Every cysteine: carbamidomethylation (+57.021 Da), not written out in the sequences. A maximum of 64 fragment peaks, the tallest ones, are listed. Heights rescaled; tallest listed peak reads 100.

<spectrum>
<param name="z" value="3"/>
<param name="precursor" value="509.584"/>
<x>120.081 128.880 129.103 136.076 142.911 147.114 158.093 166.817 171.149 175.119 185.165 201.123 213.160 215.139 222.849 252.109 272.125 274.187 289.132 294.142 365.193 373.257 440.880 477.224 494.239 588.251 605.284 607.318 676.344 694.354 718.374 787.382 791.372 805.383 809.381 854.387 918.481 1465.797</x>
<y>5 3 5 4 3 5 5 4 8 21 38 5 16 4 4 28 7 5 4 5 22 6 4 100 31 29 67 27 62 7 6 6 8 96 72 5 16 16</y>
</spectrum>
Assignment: NHIELSDLQGNMR
Match confidence: 0.99
Other contenders: none
PTMs: none | Chemical formula: C62H103N21O22S | Backbone bonds with an ion: 9 of 12 | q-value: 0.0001 | Observed mass: 1525.730 Da | Stretches of unproven order: N1-H2, G10-M12
Peak labels:
- y1-NH3, 158.093
- y1, 175.119
- internal LS, 201.123
- b2, 252.109
- y2-NH3, 289.132
- b3, 365.193
- y4, 477.224
- b4, 494.239
- y5-NH3, 588.251
- y5, 605.284
- b5, 607.318
- b6-H2O, 676.344
- b6, 694.354
- y6, 718.374
- b7-H2O, 791.372
- b7, 809.381

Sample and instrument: The study covers Spodoptera frugiperda and Trichoplusia ni. Sample conditions: strain: High Five; material: cells; extract: tryptic peptides, high pH reversed-phase prefractionated; method: MaxQuant Andromeda peak list, HCD FTMS. Enzyme: trypsin. Fragments with a clear isotope pattern were recalculated as singly charged ions.